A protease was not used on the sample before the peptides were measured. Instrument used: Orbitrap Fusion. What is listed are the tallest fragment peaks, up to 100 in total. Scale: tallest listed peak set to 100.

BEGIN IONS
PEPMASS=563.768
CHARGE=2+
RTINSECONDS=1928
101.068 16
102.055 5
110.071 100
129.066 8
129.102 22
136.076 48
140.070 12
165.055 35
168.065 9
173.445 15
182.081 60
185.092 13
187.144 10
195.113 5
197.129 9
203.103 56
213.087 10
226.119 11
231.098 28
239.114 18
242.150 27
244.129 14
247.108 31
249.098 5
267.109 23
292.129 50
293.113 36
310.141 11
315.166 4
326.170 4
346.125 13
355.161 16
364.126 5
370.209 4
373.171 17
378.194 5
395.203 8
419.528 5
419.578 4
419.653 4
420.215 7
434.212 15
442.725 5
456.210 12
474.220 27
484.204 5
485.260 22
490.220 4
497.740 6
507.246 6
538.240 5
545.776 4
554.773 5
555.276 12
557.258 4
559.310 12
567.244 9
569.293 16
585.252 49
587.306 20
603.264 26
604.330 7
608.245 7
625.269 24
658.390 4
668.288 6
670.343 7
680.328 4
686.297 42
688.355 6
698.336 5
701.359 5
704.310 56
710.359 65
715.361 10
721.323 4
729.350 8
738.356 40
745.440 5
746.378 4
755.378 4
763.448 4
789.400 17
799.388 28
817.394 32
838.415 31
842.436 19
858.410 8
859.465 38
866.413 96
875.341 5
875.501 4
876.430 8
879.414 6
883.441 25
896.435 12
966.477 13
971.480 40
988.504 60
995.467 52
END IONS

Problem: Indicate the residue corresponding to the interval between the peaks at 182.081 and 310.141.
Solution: Observed difference: 128.060. Matching residue: glutamine (Q). Residue mass: 128.059.

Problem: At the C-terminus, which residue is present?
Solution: Y = tyrosine.

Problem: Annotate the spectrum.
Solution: 102.055 -> E immonium | 136.076 -> Y immonium | 182.081 -> y1 | 203.103 -> a2 | 213.087 -> b2-H2O | 231.098 -> b2 | 292.129 -> y2-H2O | 293.113 -> y2-NH3 | 310.141 -> y2 | 346.125 -> b3 | 355.161 -> int EDK-H2O | 373.171 -> int EDK | 456.210 -> b4-H2O | 474.220 -> b4 | 507.246 -> y4-NH3 | 585.252 -> b5-H2O | 603.264 -> b5 | 686.297 -> b6-H2O | 704.310 -> b6 | 789.400 -> a7 | 799.388 -> b7-H2O | 817.394 -> b7 | 879.414 -> y7-NH3 | 896.435 -> y7

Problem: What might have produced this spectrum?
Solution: TEDKETLQY
Assignment confidence: near certain
Also possible: -
Further peaks fit a co-eluting peptide: HEDRSIQQI, charge 2, m/z 563.29; its peaks: 267.109 -> b2 | 538.240 -> b4 | 625.269 -> b5 | 738.356 -> b6 | 859.465 -> y7 | 866.413 -> b7 | 988.504 -> y8